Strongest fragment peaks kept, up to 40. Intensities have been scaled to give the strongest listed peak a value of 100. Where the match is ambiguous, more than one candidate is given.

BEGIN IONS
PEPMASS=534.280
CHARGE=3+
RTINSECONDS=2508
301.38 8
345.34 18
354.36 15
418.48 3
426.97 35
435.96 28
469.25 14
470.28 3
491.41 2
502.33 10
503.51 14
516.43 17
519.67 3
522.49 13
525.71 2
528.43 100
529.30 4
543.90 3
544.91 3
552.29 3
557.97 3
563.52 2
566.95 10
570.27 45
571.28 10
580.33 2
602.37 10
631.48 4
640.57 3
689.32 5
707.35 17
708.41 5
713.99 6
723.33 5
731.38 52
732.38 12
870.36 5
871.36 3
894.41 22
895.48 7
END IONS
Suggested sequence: [+229.1629]-IC[+57.0215]VEYHTFFR
Estimated probability: 90%
Modified residues: a TMT 6/10/11-plex tag on the N-terminus and carbamidomethylation on C2 | Molecular formula: C72[13C]4H110N17[15N]O18S | Theoretical neutral mass: 1599.8071 Da | Bond coverage: 6 of 9 | From protein: FERM, ARHGEF and pleckstrin domain-containing protein 2 (FARP2, O94887) | Protein's organism: Homo sapiens | Precursor neutral mass: 1599.818 Da
Marked peaks: 528.43 -> precursor-H2O 3+, 731.38 -> b4, 570.27 -> y4, 435.96 -> y6 2+, 894.41 -> b5, 345.34 -> y5-H2O 2+, 707.35 -> y5, 516.43 -> b6 2+, 354.36 -> y5 2+, 469.25 -> y3, 732.38 -> b4 M+1, 571.28 -> y4 M+1, 602.37 -> b3, 566.95 -> b7 2+, 895.48 -> b5 M+1, 713.99 -> b9 2+, 870.36 -> y6, 708.41 -> y5 M+1, 689.32 -> y5-H2O, 470.28 -> y3 M+1, 871.36 -> y6 M+1, 552.29 -> y4-H2O

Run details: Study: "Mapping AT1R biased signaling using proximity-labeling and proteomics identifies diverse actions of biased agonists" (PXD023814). The specimen is from Homo sapiens. Digestion enzyme: trypsin. For these spectra the fragmentation method was CID. Fragment tolerance: 0.5 m/z.